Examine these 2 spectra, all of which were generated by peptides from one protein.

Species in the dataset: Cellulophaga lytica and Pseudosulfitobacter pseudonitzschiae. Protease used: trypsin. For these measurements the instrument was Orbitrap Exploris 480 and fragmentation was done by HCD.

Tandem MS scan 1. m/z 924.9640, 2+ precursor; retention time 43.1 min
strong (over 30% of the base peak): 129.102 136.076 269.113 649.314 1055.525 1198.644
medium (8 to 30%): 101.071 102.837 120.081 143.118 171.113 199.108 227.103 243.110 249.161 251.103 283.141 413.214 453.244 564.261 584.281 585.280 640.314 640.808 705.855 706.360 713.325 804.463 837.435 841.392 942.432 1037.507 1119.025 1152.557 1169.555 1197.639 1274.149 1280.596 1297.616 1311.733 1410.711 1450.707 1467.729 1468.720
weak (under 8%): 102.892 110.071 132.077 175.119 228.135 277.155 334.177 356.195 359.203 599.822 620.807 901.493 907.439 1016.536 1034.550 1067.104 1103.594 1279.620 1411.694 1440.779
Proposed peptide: GIGPQMEQTLNQIGIYS
Est. probability: 99%
Could also be: n/a
Peak labels: 101.071 [imm Q], 136.076 [imm Y], 143.118 [a2], 171.113 [b2], 228.135 [b3], 243.110 [NQ internal], 249.161 [IY-CO internal], 251.103 [y2-H2O], 269.113 [y2], 277.155 [IY internal], 283.141 [GPQ internal], 334.177 [GIY internal], 356.195 [LNQ internal], 413.214 [NQIG internal], 453.244 [b5], 584.281 [b6], 713.325 [b7], 841.392 [b8], 942.432 [b9], 1037.507 [b10-H2O], 1055.525 [b10], 1152.557 [b11-NH3], 1169.555 [b11], 1279.620 [b12-H2O], 1280.596 [b12-NH3], 1297.616 [b12], 1410.711 [b13], 1450.707 [b14-NH3], 1467.729 [b14], 1468.720 [b14 M+1]

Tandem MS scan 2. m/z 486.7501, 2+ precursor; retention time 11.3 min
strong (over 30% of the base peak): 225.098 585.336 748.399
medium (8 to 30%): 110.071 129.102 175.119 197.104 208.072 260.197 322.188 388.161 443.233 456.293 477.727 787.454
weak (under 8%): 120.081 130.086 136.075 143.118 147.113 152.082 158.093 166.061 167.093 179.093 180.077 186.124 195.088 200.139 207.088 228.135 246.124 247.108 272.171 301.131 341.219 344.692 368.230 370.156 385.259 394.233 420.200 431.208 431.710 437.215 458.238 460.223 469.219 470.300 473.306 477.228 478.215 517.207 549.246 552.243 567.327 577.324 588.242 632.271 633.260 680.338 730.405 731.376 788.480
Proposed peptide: SHYEAPIR
Est. probability: 99%
Could also be: n/a
Peak labels: 110.071 [imm H], 136.075 [imm Y], 158.093 [y1-NH3], 175.119 [y1], 197.104 [a2], 207.088 [b2-H2O], 225.098 [b2], 301.131 [HY internal], 368.230 [y3-NH3], 385.259 [y3], 388.161 [b3], 443.233 [y7^2], 456.293 [y4], 517.207 [b4], 567.327 [y5-H2O], 585.336 [y5], 588.242 [b5], 731.376 [y6-NH3], 748.399 [y6]

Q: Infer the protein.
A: Polysulphide reductase NrfD (Celly_1858, F0RCI4, Cellulophaga lytica).

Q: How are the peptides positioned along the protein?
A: SHYEAPIR (3-10), GIGPQMEQTLNQIGIYS (521-537).

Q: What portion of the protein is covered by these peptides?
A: The coverage comes to 25 of 579 residues, or 4%.